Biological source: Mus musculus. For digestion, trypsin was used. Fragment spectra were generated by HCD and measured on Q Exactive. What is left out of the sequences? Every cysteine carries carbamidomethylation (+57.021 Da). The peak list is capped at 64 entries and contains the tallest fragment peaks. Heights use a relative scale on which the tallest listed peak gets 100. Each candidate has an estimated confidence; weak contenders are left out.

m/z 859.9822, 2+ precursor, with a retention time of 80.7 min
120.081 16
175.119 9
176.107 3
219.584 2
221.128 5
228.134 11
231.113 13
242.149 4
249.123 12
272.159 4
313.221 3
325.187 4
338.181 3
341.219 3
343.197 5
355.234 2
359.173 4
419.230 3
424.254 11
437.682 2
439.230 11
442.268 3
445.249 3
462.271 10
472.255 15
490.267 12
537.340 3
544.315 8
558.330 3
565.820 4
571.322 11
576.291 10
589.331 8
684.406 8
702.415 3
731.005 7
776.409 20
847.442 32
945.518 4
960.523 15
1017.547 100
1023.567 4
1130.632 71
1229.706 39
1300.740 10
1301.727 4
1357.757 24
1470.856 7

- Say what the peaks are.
  y1+ 175.119 | y2+ 338.181 | y3+ 439.230 | y4+ 576.291 | y6+ 776.409 | y7+ 847.442 | y8+ 960.523 | y9+ 1017.547 | y10+ 1130.632 | y10++ 565.820 | y11+ 1229.706 | y12+ 1300.740 | y13+ 1357.757 | y14+ 1470.856 | b2+ 249.123 | b4+ 419.230 | b5+ 490.267 | b6+ 589.331 | b7+ 702.415 | b2-H2O+ 231.113 | b5-H2O+ 472.255 | b6-H2O+ 571.322 | b7-H2O+ 684.406 | a2+ 221.128 | a5+ 462.271 | internal GAV 228.134 | internal LGA 242.149 | internal TLG 272.159 | internal LGAV 341.219 | internal TLGA 343.197 | internal LGLA 355.234 | immonium F 120.081

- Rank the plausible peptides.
  FTLGAVLGLASLHTYR
P(correct): 0.99

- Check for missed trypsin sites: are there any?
  Count: 0.

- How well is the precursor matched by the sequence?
  Theory gives m/z 859.9830; the error is then -1.0 ppm.

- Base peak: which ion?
  What appears at m/z 1017.547 is y9+, namely the last 9 residues (GLASLHTYR), charge 1+.